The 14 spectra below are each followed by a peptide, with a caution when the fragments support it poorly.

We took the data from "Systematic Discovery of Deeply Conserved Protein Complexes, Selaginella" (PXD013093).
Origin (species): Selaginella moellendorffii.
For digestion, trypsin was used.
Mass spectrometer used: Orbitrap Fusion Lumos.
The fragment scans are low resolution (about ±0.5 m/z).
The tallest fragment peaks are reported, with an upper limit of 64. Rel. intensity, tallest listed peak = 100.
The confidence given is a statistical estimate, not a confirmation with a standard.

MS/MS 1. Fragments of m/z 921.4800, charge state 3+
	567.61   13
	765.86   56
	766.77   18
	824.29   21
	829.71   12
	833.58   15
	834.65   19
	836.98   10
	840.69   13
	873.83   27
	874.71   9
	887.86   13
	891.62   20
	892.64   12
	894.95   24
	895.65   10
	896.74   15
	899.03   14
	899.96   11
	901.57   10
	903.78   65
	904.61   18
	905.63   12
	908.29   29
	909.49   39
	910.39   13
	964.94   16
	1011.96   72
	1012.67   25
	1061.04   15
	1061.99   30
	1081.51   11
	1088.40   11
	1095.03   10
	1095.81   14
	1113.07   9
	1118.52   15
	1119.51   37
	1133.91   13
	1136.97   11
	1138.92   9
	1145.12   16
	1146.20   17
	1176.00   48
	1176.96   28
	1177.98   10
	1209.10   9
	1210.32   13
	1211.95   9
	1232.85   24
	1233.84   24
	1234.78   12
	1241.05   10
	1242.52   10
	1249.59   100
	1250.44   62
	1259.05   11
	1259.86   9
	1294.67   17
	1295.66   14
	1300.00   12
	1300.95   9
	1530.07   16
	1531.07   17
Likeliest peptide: unassigned

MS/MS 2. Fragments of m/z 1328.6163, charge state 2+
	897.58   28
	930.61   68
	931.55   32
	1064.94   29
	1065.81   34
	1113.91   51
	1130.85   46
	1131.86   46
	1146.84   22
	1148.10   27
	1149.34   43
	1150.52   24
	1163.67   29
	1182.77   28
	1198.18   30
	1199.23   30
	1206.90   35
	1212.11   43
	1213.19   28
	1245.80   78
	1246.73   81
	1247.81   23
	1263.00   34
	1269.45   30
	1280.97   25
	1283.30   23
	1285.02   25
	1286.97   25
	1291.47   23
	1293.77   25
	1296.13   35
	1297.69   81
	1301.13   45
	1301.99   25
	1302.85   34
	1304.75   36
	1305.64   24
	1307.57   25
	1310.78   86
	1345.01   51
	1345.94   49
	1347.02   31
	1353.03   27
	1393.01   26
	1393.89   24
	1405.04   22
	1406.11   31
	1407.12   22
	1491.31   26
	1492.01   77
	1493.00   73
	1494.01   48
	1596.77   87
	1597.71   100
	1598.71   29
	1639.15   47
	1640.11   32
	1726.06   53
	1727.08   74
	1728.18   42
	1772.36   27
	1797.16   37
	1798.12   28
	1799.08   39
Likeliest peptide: EILSANTEASFFVDSLYDDQDFK at M+2 85% or another sequence or form 15%
Fragment matches: [(930.61, "y7"), (931.55, "y7+i"), (1130.85, "y9"), (1146.84, "b11-NH3"), (1206.90, "y21(2+)"), (1245.80, "y10"), (1345.01, "y11"), (1345.94, "y11+i"), (1393.01, "b13-NH3"), (1393.89, "b13-NH3+i"), (1492.01, "y12"), (1493.00, "y12+i"), (1639.15, "y13"), (1640.11, "y13+i"), (1726.06, "y14"), (1797.16, "y15"), (1798.12, "y15+i")]

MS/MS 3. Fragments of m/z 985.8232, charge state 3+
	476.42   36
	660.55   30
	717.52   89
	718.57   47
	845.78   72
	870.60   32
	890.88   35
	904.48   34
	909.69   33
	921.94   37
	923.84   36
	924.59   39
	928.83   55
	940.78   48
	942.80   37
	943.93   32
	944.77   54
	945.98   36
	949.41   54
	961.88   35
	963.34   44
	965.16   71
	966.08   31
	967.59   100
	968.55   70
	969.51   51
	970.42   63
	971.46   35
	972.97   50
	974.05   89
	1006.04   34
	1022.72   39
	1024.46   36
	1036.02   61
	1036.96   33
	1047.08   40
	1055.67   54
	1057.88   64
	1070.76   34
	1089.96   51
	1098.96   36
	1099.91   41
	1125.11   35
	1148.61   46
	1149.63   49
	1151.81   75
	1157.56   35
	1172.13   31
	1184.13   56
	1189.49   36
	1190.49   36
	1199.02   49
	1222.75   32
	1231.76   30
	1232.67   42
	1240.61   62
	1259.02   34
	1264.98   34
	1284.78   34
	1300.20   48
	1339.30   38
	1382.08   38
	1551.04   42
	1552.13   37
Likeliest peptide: GVTVAMSLEEAYEAVDTMLVQGALGSAGGK at M+1 90%
Fragment matches: [(476.42, "y6"), (660.55, "y8"), (717.52, "y9"), (718.57, "y9+i"), (845.78, "y10"), (944.77, "y11"), (1006.04, "b19(2+)"), (1055.67, "b20(2+)"), (1057.88, "y12"), (1098.96, "y22(2+)"), (1199.02, "y24(2+)"), (1240.61, "b24(2+)"), (1551.04, "b15"), (1552.13, "b15+i")]

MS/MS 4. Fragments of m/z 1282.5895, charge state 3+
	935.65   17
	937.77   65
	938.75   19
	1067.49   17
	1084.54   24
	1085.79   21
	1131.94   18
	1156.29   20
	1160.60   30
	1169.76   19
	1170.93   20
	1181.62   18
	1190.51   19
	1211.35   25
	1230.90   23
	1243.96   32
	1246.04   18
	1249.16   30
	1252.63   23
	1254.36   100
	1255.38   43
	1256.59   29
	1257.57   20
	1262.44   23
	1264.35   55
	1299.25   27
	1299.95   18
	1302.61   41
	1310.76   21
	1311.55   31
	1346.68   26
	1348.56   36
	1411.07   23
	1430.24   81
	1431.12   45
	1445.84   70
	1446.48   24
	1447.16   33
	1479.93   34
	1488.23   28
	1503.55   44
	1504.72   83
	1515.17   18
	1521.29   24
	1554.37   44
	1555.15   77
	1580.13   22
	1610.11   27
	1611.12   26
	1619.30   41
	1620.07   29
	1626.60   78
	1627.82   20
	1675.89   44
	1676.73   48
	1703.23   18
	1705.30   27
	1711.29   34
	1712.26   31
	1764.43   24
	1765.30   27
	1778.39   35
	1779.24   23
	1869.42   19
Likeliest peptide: M[+15.9949]EFALETGEEALSTWEEVNETFDSMGLHEN[+0.9840]LLR at M+1 45% or M[+15.9949]EFALETGEEALSTWEEVN[+0.9840]ETFDSMGLHENLLR at M+1 35% or another sequence or form 20%
Fragment matches under the best match: [(1067.49, "y18(2+)"), (1160.60, "y19(2+)"), (1190.51, "y31(3+)"), (1211.35, "y20(2+)"), (1254.36, "y21(2+)"), (1311.55, "y22(2+)"), (1346.68, "y23(2+)"), (1411.07, "y24(2+)"), (1447.16, "b25(2+)"), (1555.15, "y27(2+)"), (1619.30, "y28(2+)"), (1675.89, "y29(2+)"), (1711.29, "y30(2+)")]

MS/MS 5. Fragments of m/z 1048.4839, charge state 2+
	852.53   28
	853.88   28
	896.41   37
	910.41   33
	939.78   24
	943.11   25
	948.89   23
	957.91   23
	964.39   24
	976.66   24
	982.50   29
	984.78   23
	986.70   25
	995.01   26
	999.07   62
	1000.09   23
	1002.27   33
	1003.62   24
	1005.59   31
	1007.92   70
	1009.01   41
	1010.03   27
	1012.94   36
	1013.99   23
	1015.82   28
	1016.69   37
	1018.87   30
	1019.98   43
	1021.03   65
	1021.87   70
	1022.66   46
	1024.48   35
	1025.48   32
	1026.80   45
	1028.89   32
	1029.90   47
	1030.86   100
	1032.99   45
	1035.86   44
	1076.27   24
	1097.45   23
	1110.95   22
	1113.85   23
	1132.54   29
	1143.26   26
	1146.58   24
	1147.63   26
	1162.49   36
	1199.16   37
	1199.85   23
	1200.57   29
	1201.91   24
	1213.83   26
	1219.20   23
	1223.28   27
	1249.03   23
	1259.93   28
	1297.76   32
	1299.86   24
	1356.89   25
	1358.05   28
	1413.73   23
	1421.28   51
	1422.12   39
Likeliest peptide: IYLYGEGWDFGEVYGN[+0.9840]GR 25% or IYLYGEGWDFGEVYGNGR at M+1 20% or another sequence or form 55%
Fragment matches under the best match: [(852.53, "y8"), (853.88, "y15(2+)"), (910.41, "y16(2+)"), (964.39, "b8-H2O"), (982.50, "b8"), (1097.45, "b9")]

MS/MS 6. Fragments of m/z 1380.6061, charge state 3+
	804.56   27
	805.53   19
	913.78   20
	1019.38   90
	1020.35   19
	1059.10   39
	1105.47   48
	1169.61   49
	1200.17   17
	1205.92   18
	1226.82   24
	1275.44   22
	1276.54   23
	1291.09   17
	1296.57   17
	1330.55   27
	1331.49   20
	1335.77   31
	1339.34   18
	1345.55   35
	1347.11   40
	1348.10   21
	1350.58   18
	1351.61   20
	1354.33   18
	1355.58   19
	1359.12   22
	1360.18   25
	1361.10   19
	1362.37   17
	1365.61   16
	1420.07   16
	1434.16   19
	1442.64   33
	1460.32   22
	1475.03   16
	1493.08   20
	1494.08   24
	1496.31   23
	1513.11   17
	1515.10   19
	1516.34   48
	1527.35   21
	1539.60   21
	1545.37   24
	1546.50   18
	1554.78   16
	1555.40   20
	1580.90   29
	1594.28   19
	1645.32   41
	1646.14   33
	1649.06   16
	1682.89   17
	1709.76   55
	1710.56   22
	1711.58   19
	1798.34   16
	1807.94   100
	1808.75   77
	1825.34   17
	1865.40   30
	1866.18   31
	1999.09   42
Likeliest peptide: M[+15.9949]DFDPVEEEFESSEIEGDPDRPSEGFSSVAEALEAFK at M+2 75% or another sequence or form 25%
Fragment matches: [(1019.38, "y19(2+)"), (1105.47, "y21(2+)"), (1169.61, "y22(2+)"), (1291.09, "y24(2+)"), (1355.58, "y13"), (1442.64, "y27(2+)"), (1494.08, "b26(2+)"), (1554.78, "y15-NH3"), (1709.76, "y31(2+)")]

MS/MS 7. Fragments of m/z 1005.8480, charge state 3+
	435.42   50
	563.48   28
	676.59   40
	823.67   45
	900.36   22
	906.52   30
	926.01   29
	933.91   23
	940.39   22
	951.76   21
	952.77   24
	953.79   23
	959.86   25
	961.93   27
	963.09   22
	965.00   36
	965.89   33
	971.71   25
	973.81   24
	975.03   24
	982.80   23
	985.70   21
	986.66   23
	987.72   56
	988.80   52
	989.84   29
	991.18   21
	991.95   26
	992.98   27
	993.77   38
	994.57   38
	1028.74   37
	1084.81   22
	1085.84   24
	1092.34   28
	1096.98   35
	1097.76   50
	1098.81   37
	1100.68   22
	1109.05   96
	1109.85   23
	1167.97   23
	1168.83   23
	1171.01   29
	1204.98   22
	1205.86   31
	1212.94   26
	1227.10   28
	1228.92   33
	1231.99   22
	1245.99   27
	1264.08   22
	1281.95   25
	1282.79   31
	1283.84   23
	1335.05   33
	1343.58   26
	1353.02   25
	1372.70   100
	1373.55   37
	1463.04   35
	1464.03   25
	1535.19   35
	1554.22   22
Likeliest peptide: ESLPVQNETVALASISYQN[+0.9840]FFLQYPR 55% or ESLPVQNETVALASISYQNFFLQYPR at M+1 25% or ESLPVQNETVALASISYQ[+0.9840]NFFLQYPR 5% or another sequence or form 15%
Fragment matches under the best match: [(435.42, "y3"), (563.48, "y4"), (676.59, "y5"), (823.67, "y6"), (952.77, "y7-H2O"), (1085.84, "y8"), (1096.98, "b20(2+)"), (1097.76, "b10"), (1098.81, "b10+i"), (1168.83, "b11"), (1171.01, "b21(2+)"), (1245.99, "y21(2+)"), (1281.95, "b12"), (1353.02, "b13"), (1372.70, "b24(2+)")]

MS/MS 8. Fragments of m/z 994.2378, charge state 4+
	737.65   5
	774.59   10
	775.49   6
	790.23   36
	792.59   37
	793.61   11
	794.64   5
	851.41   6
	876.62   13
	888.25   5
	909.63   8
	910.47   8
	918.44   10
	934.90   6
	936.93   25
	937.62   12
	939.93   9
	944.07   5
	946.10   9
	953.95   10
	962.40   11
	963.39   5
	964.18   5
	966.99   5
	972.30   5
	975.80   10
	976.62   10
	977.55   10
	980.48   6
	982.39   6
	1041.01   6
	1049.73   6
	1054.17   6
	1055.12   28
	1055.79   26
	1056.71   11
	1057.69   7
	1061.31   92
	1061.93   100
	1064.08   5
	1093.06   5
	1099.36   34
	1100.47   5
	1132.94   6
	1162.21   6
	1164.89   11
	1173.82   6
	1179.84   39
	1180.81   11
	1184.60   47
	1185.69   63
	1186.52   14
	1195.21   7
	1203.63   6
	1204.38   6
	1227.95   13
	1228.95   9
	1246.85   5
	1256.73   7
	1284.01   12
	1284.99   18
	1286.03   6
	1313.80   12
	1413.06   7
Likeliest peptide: SLM[+15.9949]APYLPQDGGTGGGSPYSEGGALYALGLIHANHGEGIK at M+2 60% or SLM[+15.9949]APYLPQDGGTGGGSPYSEGGALYALGLIHAN[+0.9840]HGEGIK at M+1 10% or another sequence or form 30%
Fragment matches under the best match: [(790.23, "y23(3+)"), (792.59, "b7"), (793.61, "b7+i"), (946.10, "y19(2+)"), (962.40, "y9"), (963.39, "y9+i"), (1054.17, "y21(2+)"), (1061.31, "b22-H2O(2+) or y33(3+)"), (1184.60, "y23(2+)"), (1185.69, "y36(3+)"), (1227.95, "y24(2+)"), (1284.99, "y26(2+)")]

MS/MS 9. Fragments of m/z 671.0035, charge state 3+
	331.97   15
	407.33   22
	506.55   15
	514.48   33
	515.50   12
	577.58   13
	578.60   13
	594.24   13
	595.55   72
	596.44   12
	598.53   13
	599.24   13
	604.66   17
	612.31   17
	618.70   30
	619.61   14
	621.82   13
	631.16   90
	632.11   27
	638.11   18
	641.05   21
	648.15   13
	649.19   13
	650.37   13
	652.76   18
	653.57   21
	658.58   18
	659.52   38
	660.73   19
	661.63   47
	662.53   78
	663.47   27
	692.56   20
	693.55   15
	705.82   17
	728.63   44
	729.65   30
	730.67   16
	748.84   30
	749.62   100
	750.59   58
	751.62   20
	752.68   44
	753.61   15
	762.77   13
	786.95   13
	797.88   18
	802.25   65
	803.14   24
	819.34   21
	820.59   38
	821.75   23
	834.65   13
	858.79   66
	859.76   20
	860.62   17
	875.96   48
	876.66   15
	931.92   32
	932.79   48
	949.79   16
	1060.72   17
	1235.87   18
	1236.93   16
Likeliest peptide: LESALSQMAEEAGDAVLFK at M+2 90% or LESALSQ[+0.9840]MAEEAGDAVLFK at M+1 5%
Fragment matches under the best match: [(407.33, "y3"), (506.55, "y4"), (514.48, "b5"), (515.50, "b5+i"), (577.58, "y5"), (595.55, "b11(2+)"), (631.16, "b12(2+)"), (641.05, "y12(2+)"), (659.52, "b13(2+)"), (692.56, "y6"), (748.84, "y14(2+)"), (749.62, "y7"), (750.59, "y7+i"), (752.68, "b15(2+)"), (802.25, "b16(2+)"), (820.59, "y8"), (821.75, "y8+i"), (858.79, "b17(2+)"), (949.79, "y9"), (1060.72, "b10")]

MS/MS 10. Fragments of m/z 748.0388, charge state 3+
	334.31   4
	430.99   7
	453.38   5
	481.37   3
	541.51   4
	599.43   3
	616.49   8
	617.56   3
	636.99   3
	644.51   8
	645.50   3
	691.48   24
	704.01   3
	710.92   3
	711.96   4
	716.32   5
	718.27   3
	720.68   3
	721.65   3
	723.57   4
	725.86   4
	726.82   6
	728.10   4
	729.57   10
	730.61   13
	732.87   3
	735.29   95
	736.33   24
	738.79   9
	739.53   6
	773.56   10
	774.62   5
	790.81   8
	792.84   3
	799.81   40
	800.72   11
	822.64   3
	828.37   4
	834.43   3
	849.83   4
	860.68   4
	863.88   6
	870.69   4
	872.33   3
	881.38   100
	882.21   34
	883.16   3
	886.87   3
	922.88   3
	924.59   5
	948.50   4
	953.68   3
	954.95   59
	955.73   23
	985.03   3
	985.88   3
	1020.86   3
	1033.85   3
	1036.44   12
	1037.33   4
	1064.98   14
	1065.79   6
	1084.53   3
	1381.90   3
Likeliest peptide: LGYFYEPRPEEPM[+15.9949]VSGVVR at M+1 99%
Fragment matches: [(334.31, "b3"), (481.37, "b4"), (616.49, "y6"), (617.56, "y6+i"), (644.51, "b5"), (645.50, "b5+i"), (691.48, "b11(2+) or y17(3+)"), (735.29, "y13(2+)"), (773.56, "b6"), (774.62, "b6+i"), (790.81, "y14-H2O(2+)"), (799.81, "y14(2+)"), (860.68, "y8"), (870.69, "b7"), (881.38, "y15(2+)"), (954.95, "y16(2+)"), (1036.44, "y17(2+)"), (1064.98, "y18(2+)"), (1381.90, "b11")]

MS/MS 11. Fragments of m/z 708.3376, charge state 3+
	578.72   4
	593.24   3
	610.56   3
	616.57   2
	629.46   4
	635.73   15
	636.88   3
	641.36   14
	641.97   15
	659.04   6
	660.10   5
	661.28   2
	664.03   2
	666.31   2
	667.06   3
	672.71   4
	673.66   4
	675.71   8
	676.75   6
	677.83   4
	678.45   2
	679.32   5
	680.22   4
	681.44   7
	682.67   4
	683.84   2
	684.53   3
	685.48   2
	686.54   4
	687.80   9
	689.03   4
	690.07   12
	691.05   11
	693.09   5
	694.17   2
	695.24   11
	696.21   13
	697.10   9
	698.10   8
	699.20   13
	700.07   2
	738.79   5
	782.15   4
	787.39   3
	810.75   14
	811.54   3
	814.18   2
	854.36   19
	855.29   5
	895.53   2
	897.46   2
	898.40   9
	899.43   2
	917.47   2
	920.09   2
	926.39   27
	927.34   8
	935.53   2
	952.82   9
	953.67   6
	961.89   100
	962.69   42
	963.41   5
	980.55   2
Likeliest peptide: TVAGSSGSSSAGAGDVM[+15.9949]QQRPR at M+1 25% or TVAGSSGSSSAGAGDVM[+15.9949]QQ[+0.9840]RPR 25% or TVAGSSGSSSAGAGDVM[+15.9949]Q[+0.9840]QRPR 25% or another sequence or form 25%
Fragment matches under the best match: [(684.53, "y5"), (695.24, "y13(2+)"), (810.75, "y16(2+)"), (854.36, "y17(2+)"), (926.39, "y19(2+) or b20(2+)"), (961.89, "y20(2+)")]

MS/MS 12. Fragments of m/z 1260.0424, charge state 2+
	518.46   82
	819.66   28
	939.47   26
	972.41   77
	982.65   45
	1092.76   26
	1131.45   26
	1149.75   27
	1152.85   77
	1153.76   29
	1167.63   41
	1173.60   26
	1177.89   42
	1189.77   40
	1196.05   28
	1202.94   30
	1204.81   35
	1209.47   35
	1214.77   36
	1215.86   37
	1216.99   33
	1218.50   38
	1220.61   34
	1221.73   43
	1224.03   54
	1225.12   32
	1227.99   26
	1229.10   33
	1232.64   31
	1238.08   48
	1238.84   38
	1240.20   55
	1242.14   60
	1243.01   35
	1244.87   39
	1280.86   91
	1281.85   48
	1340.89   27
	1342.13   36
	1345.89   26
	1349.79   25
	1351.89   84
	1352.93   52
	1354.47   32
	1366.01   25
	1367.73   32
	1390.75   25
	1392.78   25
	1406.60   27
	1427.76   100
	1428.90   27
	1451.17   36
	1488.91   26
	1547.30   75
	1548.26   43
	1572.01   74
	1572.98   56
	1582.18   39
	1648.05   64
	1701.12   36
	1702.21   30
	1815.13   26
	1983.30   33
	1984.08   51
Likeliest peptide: SDSNGEDLEGYAGAGLYDSVPMDR at M+1 90%
Fragment matches: [(518.46, "y4"), (819.66, "y7"), (982.65, "y8"), (1149.75, "b11-H2O"), (1152.85, "y10"), (1153.76, "y10+i"), (1167.63, "b11"), (1224.03, "y11"), (1225.12, "y11+i"), (1280.86, "y12"), (1281.85, "y12+i"), (1349.79, "b14-NH3"), (1351.89, "y13"), (1352.93, "y13+i"), (1406.60, "b15-NH3"), (1572.01, "y15"), (1572.98, "y15+i"), (1701.12, "y16"), (1702.21, "y16+i"), (1815.13, "b18")]

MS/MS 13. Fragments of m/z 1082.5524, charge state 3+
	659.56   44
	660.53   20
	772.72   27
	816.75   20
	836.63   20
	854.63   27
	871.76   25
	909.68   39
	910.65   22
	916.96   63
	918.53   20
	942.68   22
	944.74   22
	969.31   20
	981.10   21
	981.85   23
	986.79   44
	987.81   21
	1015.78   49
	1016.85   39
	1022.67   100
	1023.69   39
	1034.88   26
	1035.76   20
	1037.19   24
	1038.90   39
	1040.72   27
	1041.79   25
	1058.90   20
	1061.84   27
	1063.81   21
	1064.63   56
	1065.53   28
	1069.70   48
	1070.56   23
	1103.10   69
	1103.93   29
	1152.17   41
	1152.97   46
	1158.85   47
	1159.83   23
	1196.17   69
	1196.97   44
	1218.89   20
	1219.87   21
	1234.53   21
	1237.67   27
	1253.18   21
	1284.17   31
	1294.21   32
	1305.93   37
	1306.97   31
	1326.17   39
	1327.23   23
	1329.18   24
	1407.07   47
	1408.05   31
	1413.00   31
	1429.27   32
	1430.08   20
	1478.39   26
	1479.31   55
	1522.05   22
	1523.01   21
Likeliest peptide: SYTEIFLSVGADEPSQ[+0.9840]ITFATDVLAEAVAAK at M+1 70% or SYTEIFLSVGADEPSQITFATDVLAEAVAAK at M+2 20%
Fragment matches under the best match: [(659.56, "y7"), (660.53, "y7+i"), (772.72, "y8"), (836.63, "b7-H2O"), (854.63, "b7"), (871.76, "y9"), (981.85, "y19(2+)"), (986.79, "y10"), (987.81, "y10+i"), (1022.67, "b9-H2O"), (1023.69, "b9-H2O+i"), (1040.72, "b9"), (1103.10, "y22(2+)"), (1152.97, "y23(2+)"), (1158.85, "y12"), (1159.83, "y12+i"), (1196.17, "y24(2+)"), (1305.93, "y13"), (1306.97, "y13+i"), (1326.17, "y26(2+)"), (1407.07, "y14"), (1408.05, "y14+i"), (1429.27, "b27(2+)")]

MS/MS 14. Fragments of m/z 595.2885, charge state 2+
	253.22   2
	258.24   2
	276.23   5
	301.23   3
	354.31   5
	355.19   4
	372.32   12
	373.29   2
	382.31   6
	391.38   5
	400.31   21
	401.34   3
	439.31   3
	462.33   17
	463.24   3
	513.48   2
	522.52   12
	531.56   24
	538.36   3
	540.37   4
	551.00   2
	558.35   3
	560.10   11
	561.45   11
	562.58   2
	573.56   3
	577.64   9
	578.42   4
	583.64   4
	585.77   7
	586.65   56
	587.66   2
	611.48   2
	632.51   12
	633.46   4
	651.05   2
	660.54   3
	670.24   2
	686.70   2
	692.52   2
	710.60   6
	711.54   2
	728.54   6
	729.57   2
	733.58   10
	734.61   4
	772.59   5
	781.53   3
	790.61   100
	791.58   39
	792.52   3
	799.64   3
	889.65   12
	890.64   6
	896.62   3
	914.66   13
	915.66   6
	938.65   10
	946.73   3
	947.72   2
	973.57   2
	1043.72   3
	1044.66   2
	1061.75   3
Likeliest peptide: AGN[+0.9840]GVGTAVADEK 95%
Fragment matches: [(258.24, "y2-H2O"), (276.23, "y2"), (301.23, "b4"), (372.32, "a5"), (382.31, "b5-H2O"), (391.38, "y3"), (400.31, "b5"), (401.34, "b5+i"), (439.31, "b6-H2O"), (462.33, "y4"), (463.24, "y4+i"), (522.52, "y11-H2O(2+)"), (531.56, "y11(2+)"), (540.37, "b7-H2O"), (558.35, "b7"), (560.10, "y12(2+)"), (561.45, "y5"), (562.58, "y5+i"), (586.65, "parent-H2O(2+)"), (611.48, "b8-H2O"), (632.51, "y6"), (633.46, "y6+i"), (710.60, "b9-H2O"), (728.54, "b9"), (729.57, "b9+i"), (733.58, "y7"), (734.61, "y7+i"), (772.59, "y8-H2O"), (781.53, "b10-H2O"), (790.61, "y8"), (791.58, "y8+i"), (799.64, "b10"), (889.65, "y9"), (890.64, "y9+i"), (896.62, "b11-H2O"), (914.66, "b11"), (915.66, "b11+i"), (946.73, "y10"), (947.72, "y10+i"), (1061.75, "y11")]